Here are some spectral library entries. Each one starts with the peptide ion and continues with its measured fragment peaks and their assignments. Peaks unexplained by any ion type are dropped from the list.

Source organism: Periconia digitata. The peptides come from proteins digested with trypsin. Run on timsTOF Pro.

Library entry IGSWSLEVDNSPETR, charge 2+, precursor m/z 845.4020
502.259[2] y4
531.253[1] b5
589.290[3] y5
616.339[2] a6
644.346[3] b6
703.328[2] y6
779.857[1] y14-H2O(2+)
818.354[7] y7
836.898[5] prec-NH3(2+)
872.449[3] b8
917.429[6] y8
1046.475[8] y9
1159.548[5] y10
1246.583[5] y11
1689.795[100] prec
Certainty: very high